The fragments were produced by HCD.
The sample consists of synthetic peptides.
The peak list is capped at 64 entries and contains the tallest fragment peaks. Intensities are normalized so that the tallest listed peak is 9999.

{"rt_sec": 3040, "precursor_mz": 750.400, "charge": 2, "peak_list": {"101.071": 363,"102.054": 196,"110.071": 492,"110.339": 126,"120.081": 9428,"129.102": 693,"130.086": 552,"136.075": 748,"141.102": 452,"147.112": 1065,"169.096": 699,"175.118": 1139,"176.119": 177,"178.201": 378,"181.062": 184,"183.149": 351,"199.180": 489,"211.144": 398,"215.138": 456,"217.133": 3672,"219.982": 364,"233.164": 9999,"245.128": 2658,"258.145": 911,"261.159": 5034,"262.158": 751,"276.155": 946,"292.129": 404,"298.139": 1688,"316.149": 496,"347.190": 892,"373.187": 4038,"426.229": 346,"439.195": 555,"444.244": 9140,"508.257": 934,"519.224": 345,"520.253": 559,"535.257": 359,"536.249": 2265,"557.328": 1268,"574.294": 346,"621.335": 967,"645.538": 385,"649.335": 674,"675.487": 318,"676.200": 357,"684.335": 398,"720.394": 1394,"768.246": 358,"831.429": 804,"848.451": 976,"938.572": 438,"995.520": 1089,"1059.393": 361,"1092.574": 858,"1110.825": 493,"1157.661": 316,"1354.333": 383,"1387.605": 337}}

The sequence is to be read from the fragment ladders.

In neutral form, the 2+ precursor at m/z 750.400 has a mass of 1498.785 Da.

y series | from C-terminus | start H2O + H+ (19.018):
y1 147.112: +128.094 = K
y2 276.155: +129.043 = E
y3 347.190: +71.035 = A
y4 444.244: +97.054 = P
y5 557.328: +113.084 = L/I
y6 720.394: +163.066 = Y
y7 848.451: +128.057 = Q
y8 995.520: +147.069 = F
y9 1092.574: +97.054 = P
From the last y ion up to MH+: 407.22 = a gap of unknown composition

Sequence with mass gaps: <407.22>PFQYLPAEK. Mass does not tell L from I, so L stands for either.

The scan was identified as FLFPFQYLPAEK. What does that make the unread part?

FLF accounts for the 407.22 gap (calc. 407.221).
The peptide's calculated mass is 1498.786 Da.

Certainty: 0.99
Fragment annotation:
101.071 → imm(Q)
102.054 → imm(E)
120.081 → imm(F)
129.102 → y1-H2O
130.086 → y1-NH3
136.075 → imm(Y)
141.102 → internal-PA-CO
147.112 → y1
169.096 → internal-PA
183.149 → internal-LP-CO
211.144 → internal-LP
217.133 → internal-FP-CO
233.164 → a2
245.128 → internal-FP
258.145 → y2-H2O
261.159 → b2
276.155 → y2
292.129 → internal-QY
298.139 → internal-PAE
347.190 → y3
373.187 → internal-PFQ
426.229 → y4-H2O
439.195 → internal-FQY
444.244 → y4
520.253 → internal-FPFQ
536.249 → internal-PFQY
557.328 → y5
649.335 → internal-PFQYL
720.394 → y6
831.429 → y7-NH3
848.451 → y7
995.520 → y8
1092.574 → y9